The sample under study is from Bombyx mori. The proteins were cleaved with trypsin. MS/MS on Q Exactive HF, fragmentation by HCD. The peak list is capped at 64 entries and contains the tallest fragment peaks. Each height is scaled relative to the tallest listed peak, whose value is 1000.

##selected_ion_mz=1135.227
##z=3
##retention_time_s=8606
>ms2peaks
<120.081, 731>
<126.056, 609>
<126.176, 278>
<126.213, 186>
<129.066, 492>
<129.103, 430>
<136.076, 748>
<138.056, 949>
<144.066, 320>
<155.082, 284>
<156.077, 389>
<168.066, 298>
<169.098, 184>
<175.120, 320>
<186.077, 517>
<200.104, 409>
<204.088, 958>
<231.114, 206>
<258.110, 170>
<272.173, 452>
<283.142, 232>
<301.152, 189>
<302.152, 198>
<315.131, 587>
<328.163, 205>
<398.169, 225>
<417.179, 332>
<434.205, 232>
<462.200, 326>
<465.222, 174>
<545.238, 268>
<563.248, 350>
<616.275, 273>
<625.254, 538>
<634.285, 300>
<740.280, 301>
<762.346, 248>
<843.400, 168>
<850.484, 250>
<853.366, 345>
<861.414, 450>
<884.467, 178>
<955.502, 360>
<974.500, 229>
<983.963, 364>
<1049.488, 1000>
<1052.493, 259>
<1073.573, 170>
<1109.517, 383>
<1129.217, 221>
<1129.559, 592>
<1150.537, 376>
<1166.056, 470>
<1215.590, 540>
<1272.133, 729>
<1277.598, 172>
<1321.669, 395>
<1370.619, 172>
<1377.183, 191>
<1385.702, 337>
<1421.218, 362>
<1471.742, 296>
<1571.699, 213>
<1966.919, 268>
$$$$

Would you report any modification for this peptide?
Yes, the peptide is modified: carbamidomethylation on C28.

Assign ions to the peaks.
156.077 y1, 328.163 y3, 465.222 y4, 625.254 y5, 740.280 y6, 853.366 y7, 1049.488 y9, 1150.537 y10, 1370.619 y12, 1571.699 y14, 1966.919 y18, 983.963 y18++, 1052.493 y19++, 1109.517 y20++, 1166.056 y21++, 1215.590 y22++, 1272.133 y23++, 1321.669 y24++, 1385.702 y25++, 1421.218 y26++, 1471.742 y27++, 129.066 b2, 200.104 b3, 315.131 b4, 462.200 b5, 563.248 b6, 634.285 b7, 762.346 b8, 861.414 b9, 974.500 b10, 1073.573 b11, 1377.183 y25-NH3++, 545.238 b6-H2O, 616.275 b7-H2O, 843.400 b9-H2O, 434.205 a5, 1129.217 precursor-H2O+++, 1129.559 precursor-NH3+++, 155.082 internal-PG, 258.110 internal-AAD, 283.142 internal-PGQ, 301.152 internal-TAQ, 120.081 imm F, 136.076 imm Y

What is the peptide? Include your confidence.
- GAADFTAQVIVLNHPGQISNGYTPVLDC(+57.02)HTAH (99%)

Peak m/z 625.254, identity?
Peak at m/z 625.254, assigned y5: the last 5 residues (CHTAH), charge 1+.

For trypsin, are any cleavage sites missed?
Missed cleavages: none.

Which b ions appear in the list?
b2, b3, b4, b5, b6, b7, b8, b9, b10 and b11.

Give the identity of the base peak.
Peak m/z 1049.488 -> y9: the last 9 residues (PVLDCHTAH), charge 1+.